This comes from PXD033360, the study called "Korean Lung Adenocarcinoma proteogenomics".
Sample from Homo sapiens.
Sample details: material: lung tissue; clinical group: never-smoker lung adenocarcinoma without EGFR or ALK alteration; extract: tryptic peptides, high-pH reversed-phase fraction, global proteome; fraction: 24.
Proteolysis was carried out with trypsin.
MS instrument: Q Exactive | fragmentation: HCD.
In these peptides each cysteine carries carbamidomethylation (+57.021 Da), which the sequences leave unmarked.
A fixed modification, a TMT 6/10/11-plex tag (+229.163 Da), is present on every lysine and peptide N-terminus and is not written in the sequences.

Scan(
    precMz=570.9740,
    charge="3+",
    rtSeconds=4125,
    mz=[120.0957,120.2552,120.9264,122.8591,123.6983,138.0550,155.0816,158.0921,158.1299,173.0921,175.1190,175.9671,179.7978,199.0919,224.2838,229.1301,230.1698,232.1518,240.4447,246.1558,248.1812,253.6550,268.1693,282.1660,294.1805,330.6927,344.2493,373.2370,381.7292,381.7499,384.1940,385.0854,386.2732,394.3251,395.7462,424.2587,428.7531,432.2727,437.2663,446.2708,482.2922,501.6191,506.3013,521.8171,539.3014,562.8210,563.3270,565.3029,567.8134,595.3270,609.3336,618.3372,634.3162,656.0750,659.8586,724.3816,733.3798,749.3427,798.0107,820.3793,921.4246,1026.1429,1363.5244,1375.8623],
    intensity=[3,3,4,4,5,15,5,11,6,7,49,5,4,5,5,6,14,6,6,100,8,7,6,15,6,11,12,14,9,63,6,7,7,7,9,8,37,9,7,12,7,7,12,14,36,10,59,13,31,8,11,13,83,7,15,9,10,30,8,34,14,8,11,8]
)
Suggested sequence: RHGPLTADGTTEAR
Conf.: 99%
Mods: only the fixed ones
Molecular formula: C68[13C]4H120N23[15N]O24
Share of listed intensity explained: 64%
Protein match: Tenascin-X (TNXB, P22105)
Neutral mass: 1709.900 Da
Stretches of unproven order: H2-L5, T11-E12
Ion assignments: 155.08 [int. GP], 158.09 [y(1)-17], 173.09 [int. TA], 175.12 [y(1)], 229.13 [y(2)-17], 230.17 [tag ion], 246.16 [y(2)], 253.66 [b(2)-17^2+], 282.17 [b(3)-17^2+], 330.69 [b(4)-17^2+], 386.27 [b(1)], 395.75 [b(5)^2+], 437.27 [b(6)-18^2+], 446.27 [b(6)^2+], 506.30 [b(2)-17], 539.30 [b(8)^2+], 563.33 [b(3)-17], 565.30 [precursor-17^3+], 567.81 [b(9)^2+], 609.33 [b(10)-18^2+], 618.34 [b(10)^2+], 634.32 [y(6)], 659.86 [b(11)-18^2+], 724.38 [b(12)-18^2+], 733.38 [b(12)^2+], 749.34 [y(7)], 820.38 [y(8)], 921.42 [y(9)]